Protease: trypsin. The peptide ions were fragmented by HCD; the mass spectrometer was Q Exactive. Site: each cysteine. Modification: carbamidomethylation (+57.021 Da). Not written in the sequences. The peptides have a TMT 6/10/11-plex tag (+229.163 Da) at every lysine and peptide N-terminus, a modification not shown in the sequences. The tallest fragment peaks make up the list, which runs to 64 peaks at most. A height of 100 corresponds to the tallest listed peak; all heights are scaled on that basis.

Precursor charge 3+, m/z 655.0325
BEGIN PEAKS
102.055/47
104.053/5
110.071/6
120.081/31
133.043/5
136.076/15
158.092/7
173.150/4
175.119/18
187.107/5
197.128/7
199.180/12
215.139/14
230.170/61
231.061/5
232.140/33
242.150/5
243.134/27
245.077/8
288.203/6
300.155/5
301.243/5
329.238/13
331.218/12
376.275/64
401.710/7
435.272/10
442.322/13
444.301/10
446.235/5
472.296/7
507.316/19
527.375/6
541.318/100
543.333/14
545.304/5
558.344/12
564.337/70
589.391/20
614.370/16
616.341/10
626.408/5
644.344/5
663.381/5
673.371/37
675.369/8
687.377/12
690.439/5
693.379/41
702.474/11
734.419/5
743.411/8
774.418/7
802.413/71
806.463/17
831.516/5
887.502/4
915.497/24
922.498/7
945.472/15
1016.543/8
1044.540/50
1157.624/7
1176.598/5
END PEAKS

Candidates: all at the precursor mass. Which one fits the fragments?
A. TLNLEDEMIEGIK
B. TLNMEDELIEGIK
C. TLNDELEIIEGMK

Selected: C, TLNDELEIIEGMK. In terms of matched b and y ions, the counts are 6 for A, 4 for B and 13 for C.

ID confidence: confident
Peak identities: 541.32 b3-NH3 | 802.41 b5 | 564.34 y3 | 376.28 y1 | 230.17 intact tag | 1044.54 b7 | 102.06 imm. E | 693.38 y4 | 673.37 b4 | 243.13 internal EL | 915.50 b6 | 507.32 y2 | 806.46 y5 | 215.14 internal EL-CO | 331.22 b1 | 558.34 b3 | 444.30 b2 | 675.37 y4-H2O | 245.08 internal DE | 1016.54 a7 | 774.42 a5 | 1157.62 b8 | 104.05 imm. M | 300.16 internal IEG | 887.50 a6